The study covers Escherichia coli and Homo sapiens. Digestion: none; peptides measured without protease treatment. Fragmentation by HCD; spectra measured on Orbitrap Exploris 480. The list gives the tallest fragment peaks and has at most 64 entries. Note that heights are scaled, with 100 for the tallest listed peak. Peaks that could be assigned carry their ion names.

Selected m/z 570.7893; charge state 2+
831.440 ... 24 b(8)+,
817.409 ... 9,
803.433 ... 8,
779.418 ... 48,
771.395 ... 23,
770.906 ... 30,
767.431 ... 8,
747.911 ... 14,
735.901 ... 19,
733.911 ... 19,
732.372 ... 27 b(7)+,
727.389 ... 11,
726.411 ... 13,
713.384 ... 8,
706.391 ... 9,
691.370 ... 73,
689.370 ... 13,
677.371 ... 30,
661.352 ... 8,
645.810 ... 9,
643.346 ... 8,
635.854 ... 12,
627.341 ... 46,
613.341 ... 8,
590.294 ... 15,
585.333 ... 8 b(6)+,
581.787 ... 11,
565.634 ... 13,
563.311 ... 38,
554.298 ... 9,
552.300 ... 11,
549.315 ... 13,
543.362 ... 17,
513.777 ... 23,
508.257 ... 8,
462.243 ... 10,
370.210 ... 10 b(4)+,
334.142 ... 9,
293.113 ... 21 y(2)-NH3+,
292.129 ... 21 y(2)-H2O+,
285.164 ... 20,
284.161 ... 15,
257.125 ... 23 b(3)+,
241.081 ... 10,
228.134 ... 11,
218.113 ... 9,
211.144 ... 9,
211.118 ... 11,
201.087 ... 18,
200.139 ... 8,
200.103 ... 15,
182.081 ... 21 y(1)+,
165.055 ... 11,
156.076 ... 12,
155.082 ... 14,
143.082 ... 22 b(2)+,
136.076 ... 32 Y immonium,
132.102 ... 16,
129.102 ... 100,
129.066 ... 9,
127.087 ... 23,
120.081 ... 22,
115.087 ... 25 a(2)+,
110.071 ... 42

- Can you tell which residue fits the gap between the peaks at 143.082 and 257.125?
  Observed 114.043, residue mass 114.043, matched to asparagine (N).

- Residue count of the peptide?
  The peptide is 10 residues long.

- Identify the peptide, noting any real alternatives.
    AANLKSM(ox)VQY 99%